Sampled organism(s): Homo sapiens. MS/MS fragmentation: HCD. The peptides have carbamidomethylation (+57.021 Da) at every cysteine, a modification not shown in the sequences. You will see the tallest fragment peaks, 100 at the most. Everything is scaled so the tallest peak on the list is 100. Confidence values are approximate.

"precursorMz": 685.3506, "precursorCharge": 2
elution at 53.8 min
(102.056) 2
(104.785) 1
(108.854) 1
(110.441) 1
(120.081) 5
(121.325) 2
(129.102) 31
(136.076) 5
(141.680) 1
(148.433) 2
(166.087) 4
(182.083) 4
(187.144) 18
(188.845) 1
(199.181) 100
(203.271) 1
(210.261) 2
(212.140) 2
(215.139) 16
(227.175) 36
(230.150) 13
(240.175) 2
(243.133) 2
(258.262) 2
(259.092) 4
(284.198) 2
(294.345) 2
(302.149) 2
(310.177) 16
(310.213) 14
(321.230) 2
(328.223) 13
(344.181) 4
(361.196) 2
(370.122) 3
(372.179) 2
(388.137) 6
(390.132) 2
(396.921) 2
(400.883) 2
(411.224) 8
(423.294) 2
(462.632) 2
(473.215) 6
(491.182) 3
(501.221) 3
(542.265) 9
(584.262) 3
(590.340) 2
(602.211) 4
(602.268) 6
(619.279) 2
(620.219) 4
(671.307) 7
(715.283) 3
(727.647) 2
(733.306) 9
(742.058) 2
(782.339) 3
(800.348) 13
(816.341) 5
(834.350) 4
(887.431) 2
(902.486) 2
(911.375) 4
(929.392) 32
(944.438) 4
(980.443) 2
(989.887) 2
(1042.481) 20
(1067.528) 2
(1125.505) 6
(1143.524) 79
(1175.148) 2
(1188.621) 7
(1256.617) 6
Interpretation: LITLEEEMTKY [0.99]
Modifications: none
Molecular formula: C61H100N12O21S
Precursor error: +1.4 ppm
Intensity explained: 77%
Protein match: Protein disulfide-isomerase (P4HB, P07237)
Location: 317-327
Taxon: Homo sapiens
Observed mass: 1368.687 Da
Stretches of unproven order: none
Matched peaks:
182.083  y1 +Y
310.177  y2 +K
411.224  y3 +T
542.265  y4 +M
671.307  y5 +E
800.348  y6 +E
929.392  y7 +E
1042.481  y8 +L
1143.524  y9 +T
1256.617  y10 +I
227.175  b2 +LI
328.223  b3 +T
1188.621  b10
782.339  y6-H2O
911.375  y7-H2O
1125.505  y9-H2O
310.213  b3-H2O
423.294  b4-H2O
199.181  a2
187.144  IT-CO internal
212.140  TK-H2O internal
215.139  IT internal
230.150  TK internal
243.133  LE internal
259.092  EE internal
344.181  TLE internal
372.179  LEE internal
388.137  EEE internal
390.132  EEM internal
491.182  EEMT internal
501.221  LEEE internal
102.056  immonium E
136.076  immonium Y